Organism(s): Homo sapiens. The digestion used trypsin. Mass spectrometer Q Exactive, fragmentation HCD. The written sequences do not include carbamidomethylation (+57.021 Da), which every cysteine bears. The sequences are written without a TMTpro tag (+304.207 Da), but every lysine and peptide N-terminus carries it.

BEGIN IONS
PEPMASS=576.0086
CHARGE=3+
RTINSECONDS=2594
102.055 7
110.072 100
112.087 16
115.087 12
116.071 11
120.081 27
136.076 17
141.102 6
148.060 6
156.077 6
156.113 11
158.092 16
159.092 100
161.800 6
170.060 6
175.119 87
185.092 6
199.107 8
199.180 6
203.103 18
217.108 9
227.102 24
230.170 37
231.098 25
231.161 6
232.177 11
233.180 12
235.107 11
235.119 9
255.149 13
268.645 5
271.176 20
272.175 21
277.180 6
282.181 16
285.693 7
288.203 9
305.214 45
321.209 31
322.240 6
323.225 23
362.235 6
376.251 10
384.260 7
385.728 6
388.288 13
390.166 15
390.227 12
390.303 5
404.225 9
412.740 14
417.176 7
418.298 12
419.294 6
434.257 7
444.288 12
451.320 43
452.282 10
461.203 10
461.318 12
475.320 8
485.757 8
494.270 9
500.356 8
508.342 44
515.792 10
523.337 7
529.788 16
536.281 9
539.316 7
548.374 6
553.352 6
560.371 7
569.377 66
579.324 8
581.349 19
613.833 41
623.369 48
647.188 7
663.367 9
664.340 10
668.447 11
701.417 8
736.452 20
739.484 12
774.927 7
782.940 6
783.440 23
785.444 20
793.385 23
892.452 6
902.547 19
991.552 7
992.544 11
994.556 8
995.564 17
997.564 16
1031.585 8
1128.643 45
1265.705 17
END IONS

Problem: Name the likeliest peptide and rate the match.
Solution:
1. RHPEYAVS[Dehydrated]VLLR: 0.90

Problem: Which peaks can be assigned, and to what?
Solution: 110.072 is imm H, 175.119 is y1, 569.377 is y5, 1128.643 is y10, 305.214 is intact tag, 613.833 is b8++, 271.176 is y2-NH3, 902.547 is y8, 581.349 is b2-NH3, 1265.705 is y11, 136.076 is imm Y, 282.181 is internal S[Dehydrated]VL, 112.087 is imm R-NH3, 158.092 is y1-NH3, 529.788 is b6++, 390.166 is internal PEY, 412.740 is b4++, 739.484 is y7, 461.318 is b1, 668.447 is y6, 461.203 is internal PEYA, 404.225 is b4-NH3++, 663.367 is b9++, 288.203 is y2, 494.270 is b5++, 1031.585 is y9, 579.324 is b7++, 500.356 is y4, 485.757 is b5-NH3++, 384.260 is y3-NH3, 102.055 is imm E, 231.161 is b1++